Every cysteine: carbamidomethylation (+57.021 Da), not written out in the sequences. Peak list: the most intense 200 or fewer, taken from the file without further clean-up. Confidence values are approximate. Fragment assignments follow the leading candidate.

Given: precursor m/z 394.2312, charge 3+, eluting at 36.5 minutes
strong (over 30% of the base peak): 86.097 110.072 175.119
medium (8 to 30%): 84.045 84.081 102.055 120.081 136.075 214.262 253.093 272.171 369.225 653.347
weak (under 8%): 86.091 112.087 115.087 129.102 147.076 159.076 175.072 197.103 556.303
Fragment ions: 175.119 y1, 272.171 y2, 369.225 y3, 175.072 b2, 147.076 a2, 86.097 L/I immonium, 112.087 R-17 immonium
Candidate: SSGRPLTLPPR
Match probability: 0.90
Next best: none
Mods: none; Chemical formula: C51H89N17O15; Calculated mass: 1179.6724 Da; Bond coverage: 4 of 10; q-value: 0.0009; Precursor neutral mass: 1179.672 Da

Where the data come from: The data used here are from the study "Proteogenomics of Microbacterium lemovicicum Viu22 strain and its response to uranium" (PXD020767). Origin (species): Microbacterium sp. LEw-1055. Experimental condition: strain: Viu22. Proteins were cut into peptides with trypsin. Source instrument: Q Exactive HF.